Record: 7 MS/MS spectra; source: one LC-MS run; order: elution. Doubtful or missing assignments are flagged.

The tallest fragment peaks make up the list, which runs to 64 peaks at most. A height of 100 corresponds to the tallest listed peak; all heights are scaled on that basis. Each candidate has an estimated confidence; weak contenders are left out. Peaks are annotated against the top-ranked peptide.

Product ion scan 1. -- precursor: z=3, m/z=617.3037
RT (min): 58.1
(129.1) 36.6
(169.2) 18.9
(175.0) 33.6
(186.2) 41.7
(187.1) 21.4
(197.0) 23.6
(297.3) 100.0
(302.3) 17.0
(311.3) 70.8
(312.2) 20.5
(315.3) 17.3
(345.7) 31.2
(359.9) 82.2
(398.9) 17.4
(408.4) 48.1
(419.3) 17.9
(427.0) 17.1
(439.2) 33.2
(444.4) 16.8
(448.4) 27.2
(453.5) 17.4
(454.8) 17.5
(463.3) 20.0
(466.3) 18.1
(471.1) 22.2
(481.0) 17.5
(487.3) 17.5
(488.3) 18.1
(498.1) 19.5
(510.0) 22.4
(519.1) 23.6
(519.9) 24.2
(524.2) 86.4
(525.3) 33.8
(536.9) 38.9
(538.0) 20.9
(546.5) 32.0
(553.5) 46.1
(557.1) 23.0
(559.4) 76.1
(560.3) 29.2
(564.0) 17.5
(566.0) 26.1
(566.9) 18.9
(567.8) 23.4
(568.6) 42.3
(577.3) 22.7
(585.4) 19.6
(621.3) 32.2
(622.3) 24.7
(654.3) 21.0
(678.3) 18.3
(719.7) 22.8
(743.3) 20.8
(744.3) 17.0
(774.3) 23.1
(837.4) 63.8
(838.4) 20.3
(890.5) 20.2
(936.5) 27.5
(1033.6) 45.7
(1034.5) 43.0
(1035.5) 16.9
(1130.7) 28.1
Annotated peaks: y1+ 175.0, b6-H3PO4++ 311.3, b7-H3PO4++ 359.9, b8-H3PO4++ 408.4, y7++ 419.3, b8-H2O++ 448.4, y4+ 488.3, b5-H3PO4+ 524.2, b5-H3PO4+ 13C 525.3, y5+ 559.4, y5+ 13C 560.3, y10++ 566.0, b6-H3PO4+ 621.3, y7+ 837.4, y7+ 13C 838.4, y8+ 936.5, y9+ 1033.6, y10+ 1130.7
Interpretation: NRSPS[+79.9663]PPPVYDAQGKR with an M+1 precursor 0.50 / NRS[+79.9663]PSPPPVYDAQGKR with an M+1 precursor 0.45
Protein: Branchpoint-bridging protein (MSL5, Q12186) | Protein's organism: Saccharomyces cerevisiae

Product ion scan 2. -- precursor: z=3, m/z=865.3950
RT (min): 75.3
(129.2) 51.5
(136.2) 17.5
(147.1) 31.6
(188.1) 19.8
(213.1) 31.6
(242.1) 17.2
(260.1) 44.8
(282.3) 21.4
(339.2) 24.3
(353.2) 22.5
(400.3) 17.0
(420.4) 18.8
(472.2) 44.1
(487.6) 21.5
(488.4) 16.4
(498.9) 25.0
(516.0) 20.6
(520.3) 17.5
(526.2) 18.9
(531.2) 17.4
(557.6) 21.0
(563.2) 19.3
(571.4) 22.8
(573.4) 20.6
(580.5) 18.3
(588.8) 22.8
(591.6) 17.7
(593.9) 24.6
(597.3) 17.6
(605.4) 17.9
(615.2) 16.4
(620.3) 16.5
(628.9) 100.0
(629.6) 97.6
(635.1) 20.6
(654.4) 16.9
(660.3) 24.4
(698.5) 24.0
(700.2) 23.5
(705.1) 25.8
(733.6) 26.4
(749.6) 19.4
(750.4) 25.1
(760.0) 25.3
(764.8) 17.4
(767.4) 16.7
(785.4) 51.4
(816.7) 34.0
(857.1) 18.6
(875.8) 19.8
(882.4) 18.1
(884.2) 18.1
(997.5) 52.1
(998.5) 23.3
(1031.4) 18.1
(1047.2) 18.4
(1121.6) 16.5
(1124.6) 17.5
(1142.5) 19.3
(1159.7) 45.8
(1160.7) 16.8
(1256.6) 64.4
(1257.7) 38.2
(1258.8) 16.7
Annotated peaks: y1+ 147.1, y3++ 188.1, b2+ or y2-H2O+ 242.1, y2+ 260.1, y4+ 472.2, b5+ 597.3, y12++ 628.9, b12-H2O++ 660.3, y15-H3PO4++ 749.6, y17-H3PO4++ 857.1, y11-NH3+ 1142.5, y11+ 1159.7, y11+ 13C 1160.7, y12+ 1256.6, y12+ 13C 1257.7
Interpretation: IKS[+79.9663]STSVQSSAT[+79.9663]PPSNTSSNPDIK with an M+1 precursor 0.10 / IKS[+79.9663]STSVQSS[+79.9663]ATPPSNTSSNPDIK with an M+1 precursor 0.10 / IKSSTS[+79.9663]VQSSAT[+79.9663]PPSNTSSNPDIK with an M+1 precursor 0.05 / IKSSTS[+79.9663]VQSS[+79.9663]ATPPSNTSSNPDIK with an M+1 precursor 0.05

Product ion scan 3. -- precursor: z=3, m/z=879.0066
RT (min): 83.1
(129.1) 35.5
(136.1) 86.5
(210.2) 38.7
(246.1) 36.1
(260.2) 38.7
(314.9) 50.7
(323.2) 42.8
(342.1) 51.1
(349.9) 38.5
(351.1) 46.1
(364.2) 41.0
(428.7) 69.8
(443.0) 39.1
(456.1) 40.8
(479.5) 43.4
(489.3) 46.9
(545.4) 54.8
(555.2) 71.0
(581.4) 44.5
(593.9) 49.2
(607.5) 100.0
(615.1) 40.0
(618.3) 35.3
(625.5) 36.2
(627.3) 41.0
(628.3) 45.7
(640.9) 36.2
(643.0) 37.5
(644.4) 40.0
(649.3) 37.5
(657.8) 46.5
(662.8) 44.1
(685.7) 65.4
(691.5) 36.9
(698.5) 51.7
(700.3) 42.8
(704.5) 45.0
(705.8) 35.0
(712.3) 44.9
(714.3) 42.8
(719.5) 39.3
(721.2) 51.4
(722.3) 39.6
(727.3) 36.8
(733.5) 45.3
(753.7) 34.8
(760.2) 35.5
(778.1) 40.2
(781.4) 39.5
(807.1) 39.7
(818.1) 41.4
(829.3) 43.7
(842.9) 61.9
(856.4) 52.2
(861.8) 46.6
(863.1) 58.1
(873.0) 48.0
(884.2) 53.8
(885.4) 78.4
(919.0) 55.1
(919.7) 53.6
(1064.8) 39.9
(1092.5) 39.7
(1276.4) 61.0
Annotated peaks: y1-H2O+ 129.1, Y immonium 136.1, y2+ 260.2, b4+ 351.1, y4+ 489.3, y5+ 618.3, y6+ 733.5, p-H2O+++ 873.0, b8+ 885.4, y9+ 1092.5
Interpretation: AAAHQQN[+0.9840]YFNDS[+79.9663]DDEDDEDNIK 0.40 / AAAHQQNYFN[+0.9840]DS[+79.9663]DDEDDEDNIK 0.35 / AAAHQQNYFNDS[+79.9663]DDEDDEDNIK with an M+1 precursor 0.05
Protein: Chromo domain-containing protein 1 (CHD1, P32657) | Protein's organism: Saccharomyces cerevisiae

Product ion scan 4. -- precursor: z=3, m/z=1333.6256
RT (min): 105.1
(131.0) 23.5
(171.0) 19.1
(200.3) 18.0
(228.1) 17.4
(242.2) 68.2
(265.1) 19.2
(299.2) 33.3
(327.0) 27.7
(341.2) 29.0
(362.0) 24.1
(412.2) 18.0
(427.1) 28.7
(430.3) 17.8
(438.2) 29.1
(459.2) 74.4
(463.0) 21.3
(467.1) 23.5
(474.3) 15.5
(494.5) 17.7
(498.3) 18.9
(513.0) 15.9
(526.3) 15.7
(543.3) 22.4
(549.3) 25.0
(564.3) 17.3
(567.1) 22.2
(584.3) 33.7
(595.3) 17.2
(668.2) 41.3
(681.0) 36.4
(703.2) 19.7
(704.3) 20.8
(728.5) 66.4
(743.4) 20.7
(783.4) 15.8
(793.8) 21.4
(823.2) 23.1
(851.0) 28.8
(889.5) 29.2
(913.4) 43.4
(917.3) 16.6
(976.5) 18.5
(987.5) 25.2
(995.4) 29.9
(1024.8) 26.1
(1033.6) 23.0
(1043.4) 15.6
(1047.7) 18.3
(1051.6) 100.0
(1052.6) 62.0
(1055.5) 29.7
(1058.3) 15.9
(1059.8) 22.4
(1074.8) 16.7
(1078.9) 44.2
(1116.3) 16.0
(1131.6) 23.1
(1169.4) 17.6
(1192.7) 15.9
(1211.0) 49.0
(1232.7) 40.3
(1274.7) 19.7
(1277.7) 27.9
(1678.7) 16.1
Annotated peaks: b2+ 242.2, b3+ 341.2, b4+ 412.2, y4+ 459.2, y10++ 526.3, y5-NH3+ 543.3, y7+ 728.5, y10-H2O+ 1033.6, y10+ 1051.6, y10+ 13C 1052.6, y21++ 1169.4, y23-H3PO4++ or y22++ 1232.7, y12+ or b23++ 1277.7
Interpretation: IQVATTTYEDNVTPQTDDNFVSNS[+79.9663]PEPPEPATPSKK with an M+1 precursor 0.40 / IQVATTTYEDNVT[+79.9663]PQTDDNFVSNSPEPPEPATPSKK with an M+1 precursor 0.25 / IQVATTTYEDNVTPQTDDNFVS[+79.9663]NSPEPPEPATPSKK with an M+1 precursor 0.10

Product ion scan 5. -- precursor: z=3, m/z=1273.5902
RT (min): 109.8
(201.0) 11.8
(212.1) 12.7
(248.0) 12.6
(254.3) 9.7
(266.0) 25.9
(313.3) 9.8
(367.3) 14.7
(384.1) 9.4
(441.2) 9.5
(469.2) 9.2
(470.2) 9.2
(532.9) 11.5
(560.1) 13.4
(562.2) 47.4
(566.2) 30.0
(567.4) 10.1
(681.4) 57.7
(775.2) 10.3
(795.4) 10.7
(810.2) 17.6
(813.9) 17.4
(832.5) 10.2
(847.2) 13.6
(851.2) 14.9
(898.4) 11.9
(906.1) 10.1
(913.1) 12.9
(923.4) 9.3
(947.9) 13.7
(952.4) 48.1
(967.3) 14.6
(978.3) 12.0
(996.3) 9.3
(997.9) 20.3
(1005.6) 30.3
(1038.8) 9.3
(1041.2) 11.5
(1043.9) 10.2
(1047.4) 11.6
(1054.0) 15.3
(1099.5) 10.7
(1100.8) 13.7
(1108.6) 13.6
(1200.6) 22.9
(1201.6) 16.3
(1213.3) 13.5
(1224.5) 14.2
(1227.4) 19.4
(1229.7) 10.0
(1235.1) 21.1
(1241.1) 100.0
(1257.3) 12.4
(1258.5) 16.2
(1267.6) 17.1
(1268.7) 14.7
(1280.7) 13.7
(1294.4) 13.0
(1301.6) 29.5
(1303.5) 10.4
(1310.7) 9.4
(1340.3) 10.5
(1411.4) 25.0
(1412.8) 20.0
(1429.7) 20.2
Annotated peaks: y5+ 562.2, b5-H3PO4+ or b10-H2O++ 566.2, b6-H3PO4+ 681.4, y8+ 851.2, b8-H3PO4+ 923.4, y17++ 947.9, y9+ 952.4, y18++ 1005.6, y10+ 1099.5, y11+ 1200.6, y11+ 13C 1201.6, p-H3PO4+++ 1241.1, y12+ 1301.6, y13+ 1429.7
Interpretation: IRNIS[+79.9663]DLEAGTDTNDIDNTIHQTTFTSSDGTTQR with an M+1 precursor 0.80 / IRNISDLEAGT[+79.9663]DTNDIDNTIHQTTFTSSDGTTQR with an M+1 precursor 0.05
Protein: Probable ATP-dependent permease (ADP1, P25371) | Protein's organism: Saccharomyces cerevisiae

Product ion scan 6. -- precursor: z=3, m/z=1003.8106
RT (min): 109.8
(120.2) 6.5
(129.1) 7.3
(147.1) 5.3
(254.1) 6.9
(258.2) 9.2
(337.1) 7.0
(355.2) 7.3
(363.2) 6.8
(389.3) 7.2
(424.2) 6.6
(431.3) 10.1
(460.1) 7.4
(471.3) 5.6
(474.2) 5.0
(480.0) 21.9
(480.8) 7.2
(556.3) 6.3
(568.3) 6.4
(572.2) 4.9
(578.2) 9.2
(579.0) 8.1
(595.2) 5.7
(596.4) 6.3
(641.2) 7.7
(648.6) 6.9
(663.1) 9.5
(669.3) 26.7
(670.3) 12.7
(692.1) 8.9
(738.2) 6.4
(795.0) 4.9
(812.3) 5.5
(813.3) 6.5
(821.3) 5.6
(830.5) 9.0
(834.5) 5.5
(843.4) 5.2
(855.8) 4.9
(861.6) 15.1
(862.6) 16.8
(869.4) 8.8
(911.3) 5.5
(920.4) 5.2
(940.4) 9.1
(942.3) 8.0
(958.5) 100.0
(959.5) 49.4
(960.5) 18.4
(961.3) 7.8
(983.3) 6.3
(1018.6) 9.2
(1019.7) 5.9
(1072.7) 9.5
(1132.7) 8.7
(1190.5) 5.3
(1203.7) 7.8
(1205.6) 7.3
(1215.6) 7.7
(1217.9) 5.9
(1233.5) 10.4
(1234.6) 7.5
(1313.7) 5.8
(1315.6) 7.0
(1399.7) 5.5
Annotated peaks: F immonium 120.2, y1-H2O+ 129.1, y1+ 147.1, y2-H2O+ 258.2, y3+ 363.2, y8++ 431.3, y9++ 480.0, b5-H3PO4+ 556.3, y6+ 663.1, b6-H3PO4+ 669.3, b6-H3PO4+ 13C 670.3, y16-H2O++ 830.5, y8+ 861.6, b17-H3PO4++ 920.4, y9-H2O+ 940.4, y9+ 958.5, y9+ 13C 959.5, b9-H3PO4+ 1018.6, b9-H3PO4+ 13C 1019.7, b10-H3PO4+ 1132.7, b11-H3PO4+ 1233.5, b11-H3PO4+ 13C 1234.6, b11-H2O+ 1313.7
Interpretation: T[+79.9663]RTQSISFDNTPSSTSFIPPTNSVSEK with an M+1 precursor 0.40 / TRTQSIS[+79.9663]FDNTPSSTSFIPPTNSVSEK with an M+1 precursor 0.10 / TRTQS[+79.9663]ISFDNTPSSTSFIPPTNSVSEK with an M+1 precursor 0.10 / TRTQSISFDNTPSSTS[+79.9663]FIPPTNSVSEK with an M+1 precursor 0.05

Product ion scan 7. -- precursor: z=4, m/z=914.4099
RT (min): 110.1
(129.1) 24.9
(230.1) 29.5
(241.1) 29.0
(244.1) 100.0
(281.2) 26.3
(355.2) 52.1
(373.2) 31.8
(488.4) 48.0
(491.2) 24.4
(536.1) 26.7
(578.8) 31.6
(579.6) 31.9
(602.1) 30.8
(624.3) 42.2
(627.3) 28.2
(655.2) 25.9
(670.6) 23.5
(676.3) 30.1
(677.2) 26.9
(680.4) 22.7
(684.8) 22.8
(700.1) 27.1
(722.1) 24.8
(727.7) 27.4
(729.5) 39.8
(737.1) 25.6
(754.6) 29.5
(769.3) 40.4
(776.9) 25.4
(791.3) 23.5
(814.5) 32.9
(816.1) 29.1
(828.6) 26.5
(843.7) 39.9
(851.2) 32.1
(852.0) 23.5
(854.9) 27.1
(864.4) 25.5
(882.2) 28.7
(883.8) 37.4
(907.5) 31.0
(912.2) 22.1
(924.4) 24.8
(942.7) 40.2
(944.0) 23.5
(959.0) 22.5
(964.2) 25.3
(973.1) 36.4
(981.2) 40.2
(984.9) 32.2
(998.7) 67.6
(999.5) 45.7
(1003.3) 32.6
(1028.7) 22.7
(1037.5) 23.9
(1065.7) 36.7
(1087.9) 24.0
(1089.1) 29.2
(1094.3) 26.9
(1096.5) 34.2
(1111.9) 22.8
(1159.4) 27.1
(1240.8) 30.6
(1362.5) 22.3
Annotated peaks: y1-H2O+ 129.1, y2+ 244.1, y3+ 373.2, y4+ 488.4, y8++ 491.2, y14++ 854.9, b16-H3PO4++ 924.4, y8+ 981.2, b8+ 1003.3, b18++ or y27-H2O+++ 1094.3, y9+ 1096.5
Interpretation: IIEHS[+79.9663]DVENENVKDNEELQEIDNVS[+79.9663]LDEPK with an M+1 precursor 0.99
Protein: Ubiquitin carboxyl-terminal hydrolase 1 (UBP1, P25037) | Protein's organism: Saccharomyces cerevisiae

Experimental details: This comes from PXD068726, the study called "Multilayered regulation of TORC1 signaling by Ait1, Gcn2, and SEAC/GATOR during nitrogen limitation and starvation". Sample source (organism): Saccharomyces cerevisiae. Proteins reduced/alkylated (TCEP, iodoacetamide), digested with LysC then trypsin, C18 desalted, phosphopeptides enriched with Ti(IV)-IMAC (flow-through kept for total protein); label-free LC-MS/MS on Orbitrap Fusion Lumos. Peptides were generated by digestion with trypsin. The mass spectrometer used for acquisition was Orbitrap Fusion Lumos. The fragment scans are low resolution (about ±0.5 m/z).